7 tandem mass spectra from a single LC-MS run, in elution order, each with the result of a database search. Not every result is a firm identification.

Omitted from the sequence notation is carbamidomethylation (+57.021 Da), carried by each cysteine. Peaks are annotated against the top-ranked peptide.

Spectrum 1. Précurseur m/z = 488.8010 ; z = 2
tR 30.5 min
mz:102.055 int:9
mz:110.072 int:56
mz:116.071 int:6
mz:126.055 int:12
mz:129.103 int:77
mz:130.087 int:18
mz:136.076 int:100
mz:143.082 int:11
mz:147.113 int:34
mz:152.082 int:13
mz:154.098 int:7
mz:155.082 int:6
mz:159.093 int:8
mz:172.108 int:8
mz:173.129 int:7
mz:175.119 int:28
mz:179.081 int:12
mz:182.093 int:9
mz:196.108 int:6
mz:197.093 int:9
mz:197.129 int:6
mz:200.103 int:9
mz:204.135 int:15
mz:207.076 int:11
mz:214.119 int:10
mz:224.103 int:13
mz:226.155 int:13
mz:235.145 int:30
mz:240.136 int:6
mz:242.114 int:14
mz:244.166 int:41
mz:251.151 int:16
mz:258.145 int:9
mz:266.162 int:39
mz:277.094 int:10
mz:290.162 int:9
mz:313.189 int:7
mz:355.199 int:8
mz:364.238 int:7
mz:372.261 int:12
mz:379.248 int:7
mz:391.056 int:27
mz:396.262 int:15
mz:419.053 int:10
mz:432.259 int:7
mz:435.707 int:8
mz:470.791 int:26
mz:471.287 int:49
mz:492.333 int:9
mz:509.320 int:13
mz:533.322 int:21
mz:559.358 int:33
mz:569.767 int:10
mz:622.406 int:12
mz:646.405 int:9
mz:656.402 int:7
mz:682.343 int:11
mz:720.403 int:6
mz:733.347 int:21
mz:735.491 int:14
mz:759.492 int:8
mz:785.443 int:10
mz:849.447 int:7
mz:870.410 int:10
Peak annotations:
mz,ion
129.10,y1-H2O
110.07,immonium H
244.17,y2
147.11,y1
130.09,y1-NH3
735.49,y6
242.11,b2
224.10,b2-H2O
226.16,y2-H2O
509.32,y4
372.26,y3
622.41,y5
143.08,a1
214.12,a2
492.33,internal-LIHK
355.20,b3
379.25,internal-IHK
364.24,internal-LIH
Best match: (+42.01)-QALIHKPK [0.85]; something else [0.15]
Calculated monoisotopic mass: 975.5866 Da
Precursor mass error: +0.9 ppm
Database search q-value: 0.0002

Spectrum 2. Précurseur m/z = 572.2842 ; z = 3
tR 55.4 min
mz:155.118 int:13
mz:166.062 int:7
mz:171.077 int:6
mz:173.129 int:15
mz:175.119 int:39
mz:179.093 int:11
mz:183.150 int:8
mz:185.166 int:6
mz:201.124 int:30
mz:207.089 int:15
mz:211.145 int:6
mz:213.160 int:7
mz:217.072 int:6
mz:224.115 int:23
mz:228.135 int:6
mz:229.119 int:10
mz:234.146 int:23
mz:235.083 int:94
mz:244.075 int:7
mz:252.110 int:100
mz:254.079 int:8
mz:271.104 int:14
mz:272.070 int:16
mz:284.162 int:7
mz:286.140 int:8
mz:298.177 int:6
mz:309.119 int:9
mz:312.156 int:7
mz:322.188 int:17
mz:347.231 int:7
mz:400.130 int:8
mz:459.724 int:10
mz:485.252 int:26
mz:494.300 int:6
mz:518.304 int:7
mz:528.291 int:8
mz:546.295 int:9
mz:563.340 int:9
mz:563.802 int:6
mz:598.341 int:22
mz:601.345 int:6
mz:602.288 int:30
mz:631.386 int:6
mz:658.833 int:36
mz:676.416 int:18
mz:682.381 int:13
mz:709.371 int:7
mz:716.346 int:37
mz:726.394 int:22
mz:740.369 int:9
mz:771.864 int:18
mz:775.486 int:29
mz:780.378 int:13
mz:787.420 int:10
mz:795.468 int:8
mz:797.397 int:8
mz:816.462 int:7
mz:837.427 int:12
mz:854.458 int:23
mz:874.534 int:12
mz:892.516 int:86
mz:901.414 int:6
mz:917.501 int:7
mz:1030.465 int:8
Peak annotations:
mz,ion
175.12,y1
716.35,y12 2+
658.83,y11 2+
602.29,y10 2+
771.86,y13-NH3 2+
780.38,y13 2+
459.72,y7 2+
797.40,b7
1030.47,y8-NH3
284.16,b2
901.41,y7-NH3
Best match: (+42.01)-LQDIGVENTEENRR [0.40]; something else [0.60]

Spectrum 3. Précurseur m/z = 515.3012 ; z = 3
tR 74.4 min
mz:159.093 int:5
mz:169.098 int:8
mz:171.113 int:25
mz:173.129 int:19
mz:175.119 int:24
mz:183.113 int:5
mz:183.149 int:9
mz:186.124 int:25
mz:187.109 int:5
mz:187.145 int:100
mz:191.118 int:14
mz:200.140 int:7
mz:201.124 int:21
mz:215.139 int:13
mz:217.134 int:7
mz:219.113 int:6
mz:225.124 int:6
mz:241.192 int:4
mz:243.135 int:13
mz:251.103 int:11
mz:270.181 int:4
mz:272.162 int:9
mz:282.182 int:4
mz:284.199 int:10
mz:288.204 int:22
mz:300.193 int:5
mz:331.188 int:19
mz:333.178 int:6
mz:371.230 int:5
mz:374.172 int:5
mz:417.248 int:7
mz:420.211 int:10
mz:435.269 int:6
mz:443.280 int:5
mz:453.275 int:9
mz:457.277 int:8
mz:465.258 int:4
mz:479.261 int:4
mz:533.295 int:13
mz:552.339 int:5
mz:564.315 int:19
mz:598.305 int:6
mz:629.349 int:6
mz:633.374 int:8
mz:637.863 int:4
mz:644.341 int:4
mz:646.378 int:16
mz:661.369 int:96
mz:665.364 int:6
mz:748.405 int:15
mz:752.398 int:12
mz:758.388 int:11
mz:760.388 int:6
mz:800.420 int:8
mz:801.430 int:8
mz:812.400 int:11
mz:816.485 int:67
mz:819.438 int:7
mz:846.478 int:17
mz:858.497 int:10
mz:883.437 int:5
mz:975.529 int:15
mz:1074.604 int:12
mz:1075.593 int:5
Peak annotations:
mz,ion
661.37,y5
171.11,b1
175.12,y1
288.20,y2
564.32,y4
331.19,y5 2+
846.48,y7
975.53,y8
1074.60,y9
453.28,b4-NH3
417.25,y3
629.35,y11-NH3 2+
374.17,internal-PFE
300.19,internal-VTV
552.34,b5-NH3
371.23,b3
282.18,internal-VTV-H2O
270.18,b2
637.86,y11 2+
644.34,y5-NH3
479.26,y8-H2O 2+
Best match: (+42.01)-KVTVVEGKPFELR [0.90]
Calculated monoisotopic mass: 1542.8770 Da
Precursor mass error: +3.1 ppm
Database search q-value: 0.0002

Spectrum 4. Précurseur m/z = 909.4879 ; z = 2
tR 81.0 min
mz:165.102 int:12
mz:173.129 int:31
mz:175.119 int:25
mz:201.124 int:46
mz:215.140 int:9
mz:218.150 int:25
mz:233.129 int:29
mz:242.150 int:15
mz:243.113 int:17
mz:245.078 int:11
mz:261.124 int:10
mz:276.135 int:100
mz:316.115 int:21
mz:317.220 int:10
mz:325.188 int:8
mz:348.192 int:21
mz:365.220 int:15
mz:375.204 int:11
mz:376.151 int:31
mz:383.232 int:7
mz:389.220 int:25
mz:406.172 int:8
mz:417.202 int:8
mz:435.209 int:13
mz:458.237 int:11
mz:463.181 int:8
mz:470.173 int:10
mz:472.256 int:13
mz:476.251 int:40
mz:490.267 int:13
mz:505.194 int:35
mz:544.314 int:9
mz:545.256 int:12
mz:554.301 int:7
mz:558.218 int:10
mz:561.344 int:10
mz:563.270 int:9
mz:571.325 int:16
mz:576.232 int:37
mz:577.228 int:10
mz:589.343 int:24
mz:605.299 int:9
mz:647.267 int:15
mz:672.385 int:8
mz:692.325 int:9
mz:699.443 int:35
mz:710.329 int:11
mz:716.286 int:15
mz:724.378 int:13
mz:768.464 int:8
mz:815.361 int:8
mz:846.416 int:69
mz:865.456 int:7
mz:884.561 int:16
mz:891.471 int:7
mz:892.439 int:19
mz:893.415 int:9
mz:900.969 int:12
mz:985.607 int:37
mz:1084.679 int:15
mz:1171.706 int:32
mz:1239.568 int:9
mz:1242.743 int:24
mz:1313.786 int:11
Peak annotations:
mz,ion
201.12,y2-NH3
985.61,y10
576.23,b5
505.19,b4
699.44,y7
1171.71,y12
376.15,b3
233.13,a2
218.15,y2
1242.74,y13
316.12,internal-DEA
243.11,b2-H2O
884.56,y9
1084.68,y11
716.29,b7-H2O
647.27,b6
900.97,precursor-NH3 2+
1313.79,y14
261.12,b2
317.22,y3
558.22,b5-H2O
463.18,internal-FDEA
815.36,b8-H2O
383.23,internal-PTAL
Best match: (+42.01)-AFDEAASVTGKPTALVAK [0.90]
Calculated monoisotopic mass: 1816.9571 Da
Precursor mass error: +2.3 ppm
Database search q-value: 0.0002

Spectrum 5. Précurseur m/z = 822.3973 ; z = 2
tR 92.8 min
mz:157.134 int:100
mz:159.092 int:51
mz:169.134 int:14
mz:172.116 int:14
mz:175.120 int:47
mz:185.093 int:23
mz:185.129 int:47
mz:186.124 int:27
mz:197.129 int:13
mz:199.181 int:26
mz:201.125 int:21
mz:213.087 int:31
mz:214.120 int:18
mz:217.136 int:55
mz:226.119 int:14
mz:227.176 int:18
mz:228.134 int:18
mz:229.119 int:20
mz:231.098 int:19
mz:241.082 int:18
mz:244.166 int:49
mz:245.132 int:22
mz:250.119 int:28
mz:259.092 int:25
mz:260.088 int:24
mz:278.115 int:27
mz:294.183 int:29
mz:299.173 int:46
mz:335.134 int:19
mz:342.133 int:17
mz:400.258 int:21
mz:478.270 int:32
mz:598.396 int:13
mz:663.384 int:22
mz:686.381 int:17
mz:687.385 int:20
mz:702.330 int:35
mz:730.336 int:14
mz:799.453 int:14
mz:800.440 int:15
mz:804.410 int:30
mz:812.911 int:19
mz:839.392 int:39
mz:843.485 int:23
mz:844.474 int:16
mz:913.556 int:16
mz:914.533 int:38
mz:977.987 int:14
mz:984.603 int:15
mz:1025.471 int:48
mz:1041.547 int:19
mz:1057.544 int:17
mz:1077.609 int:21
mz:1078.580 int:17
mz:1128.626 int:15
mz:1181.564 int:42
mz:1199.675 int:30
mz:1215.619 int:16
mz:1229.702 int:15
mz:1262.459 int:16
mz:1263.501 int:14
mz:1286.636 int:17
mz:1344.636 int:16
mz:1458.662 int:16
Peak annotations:
mz,ion
157.13,a2
159.09,immonium W
1025.47,y7
185.13,b2
299.17,b3
1181.56,y9
839.39,y6
702.33,y5
804.41,b7
294.18,y2
335.13,internal-NYG
1458.66,y11
1344.64,y10
Best match: AINYGVWHCFTFK isolated at M+1 [0.99]
Calculated monoisotopic mass: 1641.7762 Da
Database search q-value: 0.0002

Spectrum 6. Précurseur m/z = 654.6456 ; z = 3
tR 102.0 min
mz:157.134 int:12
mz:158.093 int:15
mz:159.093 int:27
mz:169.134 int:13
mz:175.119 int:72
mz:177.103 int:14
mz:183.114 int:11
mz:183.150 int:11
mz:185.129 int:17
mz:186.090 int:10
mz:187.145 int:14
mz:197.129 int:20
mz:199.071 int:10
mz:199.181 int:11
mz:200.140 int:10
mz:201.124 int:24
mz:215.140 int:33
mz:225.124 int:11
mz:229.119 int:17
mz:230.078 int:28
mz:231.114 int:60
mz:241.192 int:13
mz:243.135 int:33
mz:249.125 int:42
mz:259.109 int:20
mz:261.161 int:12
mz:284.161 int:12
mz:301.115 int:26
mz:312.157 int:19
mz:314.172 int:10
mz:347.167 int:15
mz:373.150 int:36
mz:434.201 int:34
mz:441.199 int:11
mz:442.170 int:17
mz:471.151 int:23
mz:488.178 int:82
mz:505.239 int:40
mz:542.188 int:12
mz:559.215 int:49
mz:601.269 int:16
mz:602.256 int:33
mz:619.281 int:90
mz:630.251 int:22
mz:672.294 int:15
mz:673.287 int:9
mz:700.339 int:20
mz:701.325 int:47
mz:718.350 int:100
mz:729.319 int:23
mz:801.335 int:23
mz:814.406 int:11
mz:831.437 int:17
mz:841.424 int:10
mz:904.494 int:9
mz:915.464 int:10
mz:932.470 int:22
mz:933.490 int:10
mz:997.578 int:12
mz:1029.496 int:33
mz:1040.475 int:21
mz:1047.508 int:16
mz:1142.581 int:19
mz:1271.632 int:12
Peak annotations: none
Best match: unknown

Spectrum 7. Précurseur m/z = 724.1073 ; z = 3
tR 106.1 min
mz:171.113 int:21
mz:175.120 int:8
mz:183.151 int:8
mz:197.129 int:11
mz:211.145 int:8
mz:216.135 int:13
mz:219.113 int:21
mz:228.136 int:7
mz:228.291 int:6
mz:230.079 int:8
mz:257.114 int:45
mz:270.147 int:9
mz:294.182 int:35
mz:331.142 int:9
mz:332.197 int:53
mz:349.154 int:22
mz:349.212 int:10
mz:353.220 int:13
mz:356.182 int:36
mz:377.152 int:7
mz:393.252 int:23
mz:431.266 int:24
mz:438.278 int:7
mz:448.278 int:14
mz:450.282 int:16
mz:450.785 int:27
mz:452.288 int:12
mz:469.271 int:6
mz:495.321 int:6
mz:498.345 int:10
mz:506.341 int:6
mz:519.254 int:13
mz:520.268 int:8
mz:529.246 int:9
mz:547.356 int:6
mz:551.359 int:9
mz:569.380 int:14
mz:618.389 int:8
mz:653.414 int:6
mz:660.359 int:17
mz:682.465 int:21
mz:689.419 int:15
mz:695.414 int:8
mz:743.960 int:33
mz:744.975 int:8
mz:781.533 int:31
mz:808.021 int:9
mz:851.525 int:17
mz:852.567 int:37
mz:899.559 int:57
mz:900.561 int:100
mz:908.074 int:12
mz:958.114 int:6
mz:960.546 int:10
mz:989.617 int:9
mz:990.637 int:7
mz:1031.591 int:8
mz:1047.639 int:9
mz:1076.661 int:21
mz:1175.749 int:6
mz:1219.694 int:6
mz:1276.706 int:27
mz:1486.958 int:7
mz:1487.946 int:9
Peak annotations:
mz,ion
899.56,y17-NH3 2+
257.11,b2
852.57,y8
356.18,b3
743.96,y14 2+
781.53,y7
1076.66,y10
682.47,y6
851.53,y16 2+
569.38,y5
908.07,y17 2+
498.35,y4
989.62,y9
808.02,y15 2+
175.12,y1
1175.75,y11
469.27,b4
495.32,y9 2+
Best match: (+42.01)-VDVISKPTLVSHAVIAPILR [0.85]; something else [0.15]
Calculated monoisotopic mass: 2169.2885 Da
Precursor mass error: +5.3 ppm
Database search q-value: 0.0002

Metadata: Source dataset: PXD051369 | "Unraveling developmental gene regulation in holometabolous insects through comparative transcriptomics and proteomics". The sample was obtained from Bombyx mori. Peptides were generated by digestion with trypsin. Mass spectrometer Orbitrap Exploris 480, fragmentation HCD.